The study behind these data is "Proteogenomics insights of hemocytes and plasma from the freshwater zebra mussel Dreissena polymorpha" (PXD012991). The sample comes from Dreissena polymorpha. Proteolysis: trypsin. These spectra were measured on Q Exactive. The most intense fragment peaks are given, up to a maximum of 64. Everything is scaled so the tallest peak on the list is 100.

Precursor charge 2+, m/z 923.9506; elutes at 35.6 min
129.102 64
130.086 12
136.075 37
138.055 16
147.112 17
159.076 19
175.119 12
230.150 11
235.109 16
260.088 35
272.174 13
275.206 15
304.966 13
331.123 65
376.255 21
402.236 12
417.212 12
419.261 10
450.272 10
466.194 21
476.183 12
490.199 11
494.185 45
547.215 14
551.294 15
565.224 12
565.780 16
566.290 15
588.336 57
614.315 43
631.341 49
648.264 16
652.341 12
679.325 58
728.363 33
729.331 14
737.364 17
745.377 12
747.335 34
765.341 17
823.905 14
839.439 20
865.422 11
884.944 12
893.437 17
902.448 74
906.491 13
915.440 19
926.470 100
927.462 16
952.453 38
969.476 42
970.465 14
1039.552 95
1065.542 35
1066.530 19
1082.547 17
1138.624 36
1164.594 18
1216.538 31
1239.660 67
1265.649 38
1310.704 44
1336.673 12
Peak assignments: 147.112: y1 +K; 419.261: y3 +TK[+43.0058]; 631.341: y5 +PD; 745.377: y6 +N; 969.476: y8 +SH; 1082.547: y9 +I; 159.076: b2 +AS; 331.123: b4 +GD; 494.185: b5 +Y; 565.224: b6 +A; 765.341: b8 +TV; 1216.538: b12; 129.102: y1-H2O; 130.086: y1-NH3; 402.236: y3-NH3; 614.315: y5-NH3; 728.363: y6-NH3; 865.422: y7-NH3; 952.453: y8-NH3; 1065.542: y9-NH3; 1164.594: y10-NH3; 1265.649: y11-NH3; 1336.673: y12-NH3; 476.183: b5-H2O; 547.215: b6-H2O; 648.264: b7-H2O; 747.335: b8-H2O; 466.194: a5; 915.440: p-NH3 2+; 235.109: int(YA); 260.088: int(SGD); 136.075: imm(Y)
Call: ASGDYATVISHNPDTK[+43.0058]K
Reliability: very low, 30%